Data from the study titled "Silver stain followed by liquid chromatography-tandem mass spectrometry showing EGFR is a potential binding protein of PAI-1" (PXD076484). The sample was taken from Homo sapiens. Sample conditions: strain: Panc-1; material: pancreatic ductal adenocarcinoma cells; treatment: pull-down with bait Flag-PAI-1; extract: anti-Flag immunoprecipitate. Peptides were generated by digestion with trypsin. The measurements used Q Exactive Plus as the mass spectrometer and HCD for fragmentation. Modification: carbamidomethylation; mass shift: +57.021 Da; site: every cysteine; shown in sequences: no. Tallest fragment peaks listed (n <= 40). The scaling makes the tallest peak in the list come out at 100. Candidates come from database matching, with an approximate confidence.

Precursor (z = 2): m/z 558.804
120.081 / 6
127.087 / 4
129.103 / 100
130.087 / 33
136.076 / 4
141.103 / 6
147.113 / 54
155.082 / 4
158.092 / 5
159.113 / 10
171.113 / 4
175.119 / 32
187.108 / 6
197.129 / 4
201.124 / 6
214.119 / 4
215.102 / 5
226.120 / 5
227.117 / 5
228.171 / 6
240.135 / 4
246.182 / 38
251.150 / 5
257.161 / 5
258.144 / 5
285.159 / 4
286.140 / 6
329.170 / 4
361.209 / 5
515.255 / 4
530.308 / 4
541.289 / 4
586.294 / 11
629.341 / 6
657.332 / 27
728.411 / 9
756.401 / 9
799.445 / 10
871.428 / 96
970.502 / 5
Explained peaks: 129.103 = y1-H2O+ | 130.087 = y1-NH3+ | 147.113 = y1+ | 171.113 = AV internal | 187.108 = VD-CO internal | 214.119 = AAA internal | 215.102 = VD internal | 227.117 = b2-NH3+ | 228.171 = y2-H2O+ | 246.182 = y2+ | 286.140 = AVD internal | 329.170 = b7++ | 361.209 = y3+ | 515.255 = b5+ | 586.294 = b6+ | 629.341 = a7+ | 657.332 = b7+ | 728.411 = a8+ | 756.401 = b8+ | 871.428 = b9+ | 970.502 = b10+
Match: SREAAAAVDVK (0.99)
Modified residues: none | Molecular formula: C46H81N15O17 | Monoisotopic mass: 1115.5935 Da | Matched intensity: 77% | Cleavages seen: 6 of 10 | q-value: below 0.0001 | Protein match: Disco-interacting protein 2 homolog B (DIP2B, Q9P265) | Taxon: Homo sapiens | Measured neutral mass: 1115.593 Da